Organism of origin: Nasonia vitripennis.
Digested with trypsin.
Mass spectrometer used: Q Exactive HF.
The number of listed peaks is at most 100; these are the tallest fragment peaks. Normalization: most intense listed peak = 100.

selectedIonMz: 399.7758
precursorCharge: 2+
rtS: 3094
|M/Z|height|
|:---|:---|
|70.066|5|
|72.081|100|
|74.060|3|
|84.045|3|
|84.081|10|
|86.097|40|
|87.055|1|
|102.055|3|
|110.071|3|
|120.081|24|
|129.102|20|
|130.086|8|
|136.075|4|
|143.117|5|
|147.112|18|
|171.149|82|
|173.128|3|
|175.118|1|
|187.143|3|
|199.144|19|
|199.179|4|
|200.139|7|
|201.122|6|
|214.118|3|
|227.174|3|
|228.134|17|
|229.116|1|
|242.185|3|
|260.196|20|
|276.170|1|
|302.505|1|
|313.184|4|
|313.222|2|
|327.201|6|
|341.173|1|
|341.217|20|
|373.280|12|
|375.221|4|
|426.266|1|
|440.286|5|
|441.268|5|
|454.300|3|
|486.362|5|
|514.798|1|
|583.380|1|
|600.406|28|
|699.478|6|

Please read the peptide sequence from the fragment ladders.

Precursor record: m/z 399.7758 | charge 2+ | neutral mass 797.537 Da.

y series (read from the C-terminus; start 19.018, water plus a proton):
y1 147.112: +128.094 = K
y2 260.196: +113.084 = L/I
y3 373.280: +113.084 = L/I
y4 486.362: +113.082 = L/I
y5 600.406: +114.044 = N
y6 699.478: +99.072 = V
From: last y ion; to: whole peptide (MH+); difference: 99.07 = V

Reading the b ions from the N-terminus, with a proton (1.007) as the start:
b2 199.144: +198.137 = tentatively V + V
b3 313.184: +114.040 = N
b4 426.266: +113.082 = L/I
End of the b ladder to MH+ - H2O: 354.27 = unidentified residues

The peptide that matches is VVNILLK, with a calculated mass of 797.537 Da. Telling L from I takes more than these masses.

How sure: 99%
Fragment assignments: [(72.081, "Imm-V"), (84.081, "Imm-K-NH3"), (86.097, "Imm-L/I"), (87.055, "Imm-N"), (129.102, "y1-H2O"), (130.086, "y1-NH3"), (147.112, "y1"), (171.149, "a2"), (199.144, "b2"), (199.179, "internal-IL-CO"), (200.139, "internal-NI-CO"), (214.118, "internal-VN"), (227.174, "internal-IL"), (228.134, "internal-NI"), (242.185, "y2-H2O"), (260.196, "y2"), (313.184, "b3"), (327.201, "internal-VNI"), (341.217, "internal-NIL"), (373.280, "y3"), (426.266, "b4"), (440.286, "internal-VNIL"), (454.300, "internal-NILL"), (486.362, "y4"), (583.380, "y5-NH3"), (600.406, "y5"), (699.478, "y6")]